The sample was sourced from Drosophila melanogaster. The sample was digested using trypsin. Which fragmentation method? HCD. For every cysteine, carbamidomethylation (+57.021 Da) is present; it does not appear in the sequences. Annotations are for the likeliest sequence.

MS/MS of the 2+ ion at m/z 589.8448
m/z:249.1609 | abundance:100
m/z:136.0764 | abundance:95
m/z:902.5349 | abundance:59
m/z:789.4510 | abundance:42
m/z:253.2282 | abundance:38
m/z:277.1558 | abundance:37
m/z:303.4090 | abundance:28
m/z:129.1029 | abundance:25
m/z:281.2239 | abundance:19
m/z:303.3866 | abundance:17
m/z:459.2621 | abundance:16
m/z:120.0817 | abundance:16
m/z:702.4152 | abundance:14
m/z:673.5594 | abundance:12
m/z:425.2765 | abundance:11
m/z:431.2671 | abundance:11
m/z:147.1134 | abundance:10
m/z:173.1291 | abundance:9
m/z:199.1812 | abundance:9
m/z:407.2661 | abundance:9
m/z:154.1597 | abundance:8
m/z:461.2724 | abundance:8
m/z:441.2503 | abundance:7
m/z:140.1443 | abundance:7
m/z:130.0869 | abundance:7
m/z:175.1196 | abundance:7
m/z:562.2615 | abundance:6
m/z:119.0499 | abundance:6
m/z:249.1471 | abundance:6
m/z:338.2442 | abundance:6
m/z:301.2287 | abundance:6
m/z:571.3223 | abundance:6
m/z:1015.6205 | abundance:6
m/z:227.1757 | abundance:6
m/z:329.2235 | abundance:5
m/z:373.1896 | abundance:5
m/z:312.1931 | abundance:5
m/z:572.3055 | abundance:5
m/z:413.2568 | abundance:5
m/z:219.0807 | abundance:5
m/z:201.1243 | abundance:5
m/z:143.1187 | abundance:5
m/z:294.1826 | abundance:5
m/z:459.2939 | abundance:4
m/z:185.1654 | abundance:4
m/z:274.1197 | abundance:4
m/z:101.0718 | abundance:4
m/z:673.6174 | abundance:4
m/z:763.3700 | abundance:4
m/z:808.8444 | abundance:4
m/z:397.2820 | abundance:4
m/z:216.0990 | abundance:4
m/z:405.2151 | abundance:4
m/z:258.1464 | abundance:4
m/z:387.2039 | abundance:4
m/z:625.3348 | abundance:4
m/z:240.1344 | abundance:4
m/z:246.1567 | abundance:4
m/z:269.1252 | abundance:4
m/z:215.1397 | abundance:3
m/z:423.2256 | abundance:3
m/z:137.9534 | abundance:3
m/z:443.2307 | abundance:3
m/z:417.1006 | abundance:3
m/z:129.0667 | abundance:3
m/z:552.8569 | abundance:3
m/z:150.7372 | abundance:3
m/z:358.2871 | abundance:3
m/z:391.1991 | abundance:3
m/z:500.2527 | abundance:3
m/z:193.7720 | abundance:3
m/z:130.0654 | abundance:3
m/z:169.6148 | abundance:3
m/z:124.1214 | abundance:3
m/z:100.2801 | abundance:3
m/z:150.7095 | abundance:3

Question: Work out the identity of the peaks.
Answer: 249.1609 a2, 136.0764 imm Y, 902.5349 y8, 789.4510 y7, 277.1558 b2, 129.1029 y1-H2O, 459.2621 b4-H2O, 702.4152 y6, 147.1134 y1, 173.1291 int LS-CO, 199.1812 int LL-CO, 461.2724 y4, 130.0869 y1-NH3, 571.3223 y5-H2O, 1015.6205 y9, 227.1757 int LL, 329.2235 y3-H2O, 572.3055 y5-NH3, 201.1243 int LS, 101.0718 imm Q

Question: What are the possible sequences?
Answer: YLLSIQNSIK, 0.99

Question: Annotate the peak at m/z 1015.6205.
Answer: Identity of m/z 1015.6205: y9 - the last 9 residues (LLSIQNSIK), charge 1+.

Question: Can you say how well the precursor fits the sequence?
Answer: Taking 589.8426 as the calculated m/z, the error equals +3.7 ppm.

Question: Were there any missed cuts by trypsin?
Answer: No missed cleavages.

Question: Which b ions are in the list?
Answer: b2.